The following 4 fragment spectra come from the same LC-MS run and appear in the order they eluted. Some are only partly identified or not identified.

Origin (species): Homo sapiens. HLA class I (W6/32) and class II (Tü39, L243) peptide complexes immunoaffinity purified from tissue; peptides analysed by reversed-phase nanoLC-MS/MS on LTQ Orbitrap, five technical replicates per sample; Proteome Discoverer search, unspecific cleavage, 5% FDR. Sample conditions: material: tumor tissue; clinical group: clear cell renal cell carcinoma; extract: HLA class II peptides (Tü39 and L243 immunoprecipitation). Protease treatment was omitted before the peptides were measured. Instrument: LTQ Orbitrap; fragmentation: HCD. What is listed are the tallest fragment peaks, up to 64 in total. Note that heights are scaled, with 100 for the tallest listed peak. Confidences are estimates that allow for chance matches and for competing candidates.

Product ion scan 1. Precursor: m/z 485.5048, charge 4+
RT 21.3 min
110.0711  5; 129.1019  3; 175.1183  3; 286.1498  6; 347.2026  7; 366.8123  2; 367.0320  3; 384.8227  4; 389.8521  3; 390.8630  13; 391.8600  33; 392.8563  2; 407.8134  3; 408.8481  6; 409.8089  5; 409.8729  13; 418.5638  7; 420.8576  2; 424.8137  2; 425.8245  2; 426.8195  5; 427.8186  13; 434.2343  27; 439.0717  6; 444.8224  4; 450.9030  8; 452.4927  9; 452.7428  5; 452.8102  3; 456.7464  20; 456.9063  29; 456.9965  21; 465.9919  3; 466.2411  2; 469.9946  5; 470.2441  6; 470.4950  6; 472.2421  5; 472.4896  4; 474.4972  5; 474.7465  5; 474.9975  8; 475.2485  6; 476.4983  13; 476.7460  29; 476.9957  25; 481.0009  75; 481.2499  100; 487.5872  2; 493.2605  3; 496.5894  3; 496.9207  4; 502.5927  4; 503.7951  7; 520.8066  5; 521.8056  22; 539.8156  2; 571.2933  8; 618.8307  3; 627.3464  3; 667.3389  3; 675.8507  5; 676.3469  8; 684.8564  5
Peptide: DGRRTLRVQGNDHSATR (good, 90%)
Mods: none
Theoretical neutral mass: 1937.9892 Da
Bonds covered: 6 of 16
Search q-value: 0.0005
Species: Homo sapiens
Order not fixed by the main ion series: G2-N11, A15-T16
Ion assignments:
* 481.2499 = prec-NH3 4+
* 481.0009 = prec-H2O 4+
* 456.9063 = b12 3+
* 434.2343 = y4
* 456.9965 = y16 4+ iso1
* 456.7464 = y16 4+
* 676.3469 = b12-NH3 2+
* 571.2933 = y5
* 347.2026 = y3
* 418.5638 = b11 3+
* 286.1498 = y5 2+
* 110.0711 = imm. H
* 684.8564 = b12 2+
* 675.8507 = b12-H2O 2+
* 502.5927 = b13 3+
* 618.8307 = b11-NH3 2+
* 175.1183 = y1
* 627.3464 = b11 2+

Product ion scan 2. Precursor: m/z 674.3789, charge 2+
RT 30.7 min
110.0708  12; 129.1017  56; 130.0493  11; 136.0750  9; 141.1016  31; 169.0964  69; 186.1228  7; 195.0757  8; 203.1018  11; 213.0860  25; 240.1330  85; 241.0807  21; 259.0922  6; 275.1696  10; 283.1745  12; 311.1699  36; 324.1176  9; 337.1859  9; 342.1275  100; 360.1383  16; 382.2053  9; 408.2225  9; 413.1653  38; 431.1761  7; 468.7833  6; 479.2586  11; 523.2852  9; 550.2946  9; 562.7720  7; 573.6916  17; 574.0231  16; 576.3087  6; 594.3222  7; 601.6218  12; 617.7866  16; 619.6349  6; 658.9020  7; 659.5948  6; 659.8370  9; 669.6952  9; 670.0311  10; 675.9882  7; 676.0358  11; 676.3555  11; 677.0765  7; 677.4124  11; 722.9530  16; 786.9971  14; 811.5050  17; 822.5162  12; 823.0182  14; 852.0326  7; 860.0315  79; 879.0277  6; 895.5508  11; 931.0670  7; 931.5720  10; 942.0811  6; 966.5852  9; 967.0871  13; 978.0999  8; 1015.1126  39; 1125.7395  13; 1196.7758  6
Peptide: unknown

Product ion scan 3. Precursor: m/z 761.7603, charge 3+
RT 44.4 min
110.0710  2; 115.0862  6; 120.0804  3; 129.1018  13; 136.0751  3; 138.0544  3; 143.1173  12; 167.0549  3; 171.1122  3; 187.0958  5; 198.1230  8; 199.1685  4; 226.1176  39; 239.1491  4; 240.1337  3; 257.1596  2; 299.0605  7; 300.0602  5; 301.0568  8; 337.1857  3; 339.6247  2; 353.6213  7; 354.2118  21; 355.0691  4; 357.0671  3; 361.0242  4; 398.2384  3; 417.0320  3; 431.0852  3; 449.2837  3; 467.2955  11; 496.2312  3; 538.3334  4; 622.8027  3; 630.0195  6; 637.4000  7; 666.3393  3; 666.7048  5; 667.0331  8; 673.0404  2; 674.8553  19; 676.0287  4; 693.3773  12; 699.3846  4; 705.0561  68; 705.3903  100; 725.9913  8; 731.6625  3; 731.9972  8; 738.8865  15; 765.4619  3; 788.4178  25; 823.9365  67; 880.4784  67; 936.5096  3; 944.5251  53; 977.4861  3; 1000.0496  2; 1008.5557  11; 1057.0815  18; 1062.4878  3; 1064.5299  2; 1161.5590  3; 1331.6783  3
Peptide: APGKGILAADESTGSIAKRLQSI (tentative, 60%); alternatively something else (tentative, 40%)
Ion assignments:
* 823.9365 = y16 2+
* 880.4784 = y17 2+
* 226.1176 = b3
* 788.4178 = y15 2+
* 354.2118 = b4
* 198.1230 = a3
* 637.4000 = b7
* 337.1857 = b4-NH3

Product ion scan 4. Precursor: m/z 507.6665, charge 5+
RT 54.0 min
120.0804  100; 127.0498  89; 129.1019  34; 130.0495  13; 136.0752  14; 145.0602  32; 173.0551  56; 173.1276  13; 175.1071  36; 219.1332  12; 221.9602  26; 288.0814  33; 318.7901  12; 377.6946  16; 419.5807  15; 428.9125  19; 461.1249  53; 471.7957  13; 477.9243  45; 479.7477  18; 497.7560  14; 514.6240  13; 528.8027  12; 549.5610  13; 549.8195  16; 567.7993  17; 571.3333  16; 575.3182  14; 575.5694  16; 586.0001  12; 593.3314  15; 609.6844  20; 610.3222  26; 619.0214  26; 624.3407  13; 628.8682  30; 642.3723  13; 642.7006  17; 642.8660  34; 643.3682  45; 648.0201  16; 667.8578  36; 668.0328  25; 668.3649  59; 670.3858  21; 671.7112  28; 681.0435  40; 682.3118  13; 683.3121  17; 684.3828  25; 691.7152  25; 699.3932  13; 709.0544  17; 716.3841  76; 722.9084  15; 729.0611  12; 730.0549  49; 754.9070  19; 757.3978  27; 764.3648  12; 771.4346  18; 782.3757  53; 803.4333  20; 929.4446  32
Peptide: GDDAPRAVFPSIVGRPRHQGVM[Oxidation]VG (good, 90%)
Mods: oxidation on M22
Theoretical neutral mass: 2533.2972 Da
Bonds covered: 7 of 23
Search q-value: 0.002
Order not fixed by the main ion series: G1-D2, A4-A7, S11-M22, V23-G24
Ion assignments:
* 120.0804 = imm. F
* 173.0551 = b2
* 782.3757 = b8
* 175.1071 = y2
* 288.0814 = b3
* 145.0602 = a2
* 929.4446 = b9
* 803.4333 = y15 2+
* 754.9070 = y14 2+
* 771.4346 = y15-CH4SO 2+
* 683.3121 = b7
* 571.3333 = PRAVF internal
* 722.9084 = y14-CH4SO 2+
* 764.3648 = b8-H2O